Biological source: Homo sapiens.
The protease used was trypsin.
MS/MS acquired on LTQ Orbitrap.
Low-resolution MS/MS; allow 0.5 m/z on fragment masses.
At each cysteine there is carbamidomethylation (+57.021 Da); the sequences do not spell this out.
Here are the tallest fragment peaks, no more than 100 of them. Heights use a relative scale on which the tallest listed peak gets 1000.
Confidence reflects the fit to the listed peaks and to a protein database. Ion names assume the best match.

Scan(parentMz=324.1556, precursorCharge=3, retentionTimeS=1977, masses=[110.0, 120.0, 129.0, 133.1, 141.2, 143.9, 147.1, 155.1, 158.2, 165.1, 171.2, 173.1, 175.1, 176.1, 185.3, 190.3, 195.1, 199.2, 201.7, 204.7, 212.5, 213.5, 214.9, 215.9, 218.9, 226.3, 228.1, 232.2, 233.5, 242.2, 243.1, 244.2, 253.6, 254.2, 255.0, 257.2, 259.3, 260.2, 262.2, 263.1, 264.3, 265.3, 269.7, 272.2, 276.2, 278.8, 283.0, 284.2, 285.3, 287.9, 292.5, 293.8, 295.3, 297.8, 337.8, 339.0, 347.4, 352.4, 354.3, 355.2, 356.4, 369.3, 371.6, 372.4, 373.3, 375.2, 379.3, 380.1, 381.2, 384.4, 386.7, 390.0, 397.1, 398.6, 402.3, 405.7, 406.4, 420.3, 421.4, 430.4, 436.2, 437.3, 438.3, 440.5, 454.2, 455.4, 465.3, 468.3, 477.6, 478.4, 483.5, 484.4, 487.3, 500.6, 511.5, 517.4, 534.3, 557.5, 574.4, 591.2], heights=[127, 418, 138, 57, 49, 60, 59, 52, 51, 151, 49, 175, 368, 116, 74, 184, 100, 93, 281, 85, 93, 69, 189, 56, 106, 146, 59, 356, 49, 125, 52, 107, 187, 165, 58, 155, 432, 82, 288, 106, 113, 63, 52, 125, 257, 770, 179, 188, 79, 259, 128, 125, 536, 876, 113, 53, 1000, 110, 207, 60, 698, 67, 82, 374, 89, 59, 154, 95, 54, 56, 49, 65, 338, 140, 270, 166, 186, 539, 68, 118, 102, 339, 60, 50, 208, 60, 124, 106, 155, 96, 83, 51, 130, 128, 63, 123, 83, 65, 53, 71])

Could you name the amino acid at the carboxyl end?
That is arginine (R).

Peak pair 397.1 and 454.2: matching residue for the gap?
The gap is 57.1, which matches glycine (G), residue mass 57.0.

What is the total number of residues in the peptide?
9 residues.

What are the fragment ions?
175.1 = y1 | 262.2 = y2 | 420.3 = y4 | 517.4 = y5 | 259.3 = y5++ | 574.4 = y6 | 287.9 = y6++ | 356.4 = y7++ | 405.7 = y8++ | 397.1 = b3 | 454.2 = b4 | 276.2 = b5++ | 133.1 = a1 | 232.2 = a2 | 110.0 = Imm-H | 421.4 = y4 iso1 | 455.4 = b4 iso1

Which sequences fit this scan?
CVHGPTGSR 99%

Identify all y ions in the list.
y1, y2, y4, y5, y6, y7 and y8.